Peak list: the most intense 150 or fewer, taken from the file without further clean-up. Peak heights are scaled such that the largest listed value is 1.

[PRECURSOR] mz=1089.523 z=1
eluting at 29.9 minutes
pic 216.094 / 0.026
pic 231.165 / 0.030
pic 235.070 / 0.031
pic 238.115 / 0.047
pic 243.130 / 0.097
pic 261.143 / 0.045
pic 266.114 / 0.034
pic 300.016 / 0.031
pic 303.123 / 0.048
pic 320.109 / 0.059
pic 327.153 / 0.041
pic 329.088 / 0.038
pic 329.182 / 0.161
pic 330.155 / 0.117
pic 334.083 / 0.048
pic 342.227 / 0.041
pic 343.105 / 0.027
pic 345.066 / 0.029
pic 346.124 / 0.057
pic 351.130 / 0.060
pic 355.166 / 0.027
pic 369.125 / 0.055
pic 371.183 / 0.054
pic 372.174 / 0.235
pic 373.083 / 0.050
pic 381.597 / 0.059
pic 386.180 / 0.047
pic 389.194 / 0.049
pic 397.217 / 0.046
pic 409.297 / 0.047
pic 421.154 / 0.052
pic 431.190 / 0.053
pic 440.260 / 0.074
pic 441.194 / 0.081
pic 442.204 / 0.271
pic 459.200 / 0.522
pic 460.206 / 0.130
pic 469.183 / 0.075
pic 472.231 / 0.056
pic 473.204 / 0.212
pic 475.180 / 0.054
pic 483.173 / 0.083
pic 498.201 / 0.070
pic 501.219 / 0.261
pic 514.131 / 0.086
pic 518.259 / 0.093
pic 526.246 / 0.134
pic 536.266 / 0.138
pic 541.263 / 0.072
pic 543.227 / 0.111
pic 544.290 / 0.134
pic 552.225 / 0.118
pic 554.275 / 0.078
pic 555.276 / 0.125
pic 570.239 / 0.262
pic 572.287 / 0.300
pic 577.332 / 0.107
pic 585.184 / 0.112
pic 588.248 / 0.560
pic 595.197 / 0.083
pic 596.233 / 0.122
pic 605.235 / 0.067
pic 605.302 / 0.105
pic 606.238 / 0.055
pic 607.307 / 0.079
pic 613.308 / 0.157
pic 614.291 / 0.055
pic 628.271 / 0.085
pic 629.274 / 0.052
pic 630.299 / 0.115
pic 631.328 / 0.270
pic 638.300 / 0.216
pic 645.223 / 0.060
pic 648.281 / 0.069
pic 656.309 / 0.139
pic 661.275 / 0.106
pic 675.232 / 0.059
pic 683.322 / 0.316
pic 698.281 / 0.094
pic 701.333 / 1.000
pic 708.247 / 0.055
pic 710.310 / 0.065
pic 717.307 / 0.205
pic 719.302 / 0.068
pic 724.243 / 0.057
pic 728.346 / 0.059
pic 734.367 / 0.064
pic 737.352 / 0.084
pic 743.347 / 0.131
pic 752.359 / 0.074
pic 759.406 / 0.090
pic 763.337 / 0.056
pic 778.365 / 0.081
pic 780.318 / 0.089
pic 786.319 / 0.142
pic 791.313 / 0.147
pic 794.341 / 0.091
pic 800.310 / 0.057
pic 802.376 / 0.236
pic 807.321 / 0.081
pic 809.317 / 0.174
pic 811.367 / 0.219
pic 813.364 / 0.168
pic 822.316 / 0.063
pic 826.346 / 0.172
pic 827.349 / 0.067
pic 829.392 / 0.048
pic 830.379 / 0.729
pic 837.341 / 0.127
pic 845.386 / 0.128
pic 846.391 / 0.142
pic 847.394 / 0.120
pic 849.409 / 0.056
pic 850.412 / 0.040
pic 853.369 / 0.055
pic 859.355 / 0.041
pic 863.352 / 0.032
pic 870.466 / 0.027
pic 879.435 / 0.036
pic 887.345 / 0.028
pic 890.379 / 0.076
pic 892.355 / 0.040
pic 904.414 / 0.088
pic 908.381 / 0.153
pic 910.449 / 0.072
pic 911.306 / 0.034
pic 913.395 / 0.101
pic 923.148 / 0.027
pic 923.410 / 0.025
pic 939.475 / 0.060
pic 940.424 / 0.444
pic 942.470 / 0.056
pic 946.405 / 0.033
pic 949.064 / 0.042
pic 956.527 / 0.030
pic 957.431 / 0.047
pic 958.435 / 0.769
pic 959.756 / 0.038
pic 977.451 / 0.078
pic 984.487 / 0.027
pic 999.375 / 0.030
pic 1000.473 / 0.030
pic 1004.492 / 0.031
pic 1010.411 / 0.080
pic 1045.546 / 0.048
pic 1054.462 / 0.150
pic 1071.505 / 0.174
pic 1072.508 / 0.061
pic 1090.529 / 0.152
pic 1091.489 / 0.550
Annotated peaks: y3 +EQL 389.194, y4 +E 518.259, y5 +L 631.328, b2 +LE 243.130, b3 +S 330.155, b4 +E 459.200, b5 +L 572.287, b6 +E 701.333, b7 +E 830.379, b8 +Q 958.435, y4-NH3 501.219, y5-H2O 613.308, y5-NH3 614.291, y6-NH3 743.347, y7-H2O 829.392, b4-H2O 441.194, b5-H2O 554.275, b6-H2O 683.322, b8-H2O 940.424, a5 544.290, a7 802.376, precursor-H2O 1071.505, int ESE 346.124, int ELE 372.174, b4 iso1 460.206, precursor-H2O iso1 1072.508
Sequence: LESELEEQL - 80%; LSEEEIEQI - 15%
More than one sequence is compatible with the scan.

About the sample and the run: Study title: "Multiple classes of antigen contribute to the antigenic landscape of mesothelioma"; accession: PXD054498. This sample is of Homo sapiens origin. These are peptides measured without any protease digest. Mass spectrometer: Bruker Daltonics timsTOF series.